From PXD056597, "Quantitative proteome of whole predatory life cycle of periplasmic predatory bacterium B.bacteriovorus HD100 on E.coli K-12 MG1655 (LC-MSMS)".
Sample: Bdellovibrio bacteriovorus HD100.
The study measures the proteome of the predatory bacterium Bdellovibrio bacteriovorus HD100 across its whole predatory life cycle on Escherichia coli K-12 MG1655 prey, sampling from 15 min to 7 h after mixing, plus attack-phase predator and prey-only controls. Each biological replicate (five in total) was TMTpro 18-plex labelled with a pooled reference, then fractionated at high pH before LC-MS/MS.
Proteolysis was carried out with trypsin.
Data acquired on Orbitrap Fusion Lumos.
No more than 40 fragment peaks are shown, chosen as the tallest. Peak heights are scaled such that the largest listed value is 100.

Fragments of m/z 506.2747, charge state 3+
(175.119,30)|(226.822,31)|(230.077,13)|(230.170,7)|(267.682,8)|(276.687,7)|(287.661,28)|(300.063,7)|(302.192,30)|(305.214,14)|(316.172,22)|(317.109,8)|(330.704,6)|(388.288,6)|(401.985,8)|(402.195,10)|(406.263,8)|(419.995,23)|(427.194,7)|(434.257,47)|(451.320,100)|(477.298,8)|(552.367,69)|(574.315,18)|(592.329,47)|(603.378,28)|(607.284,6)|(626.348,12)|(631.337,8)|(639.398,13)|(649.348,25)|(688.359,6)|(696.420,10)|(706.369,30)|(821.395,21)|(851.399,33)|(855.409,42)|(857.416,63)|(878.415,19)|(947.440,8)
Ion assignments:
451.320: y1+
552.367: y2+
276.687: y2++
639.398: y3+
696.420: y4+
434.257: b1+
592.329: b3+
649.348: b4+
706.369: b5+
821.395: b6+
878.415: b7+
267.682: y2-H2O++
574.315: b3-H2O+
631.337: b4-H2O+
688.359: b5-H2O+
947.440: b8-H2O+
406.263: a1+
477.298: a2+
230.077: int GGD
317.109: int SGGD
305.214: cleaved tag
Proposed peptide: [TMTpro]-EASGGDGSTK[TMTpro], near certain, 99%
Mods: a TMTpro tag on the N-terminus and a TMTpro tag on K10
Chemical formula: C50[13C]14H107N13[15N]4O24
Calculated mass: 1515.8026 Da
Precursor mass error: -0.2 ppm
Protein's organism: Bdellovibrio bacteriovorus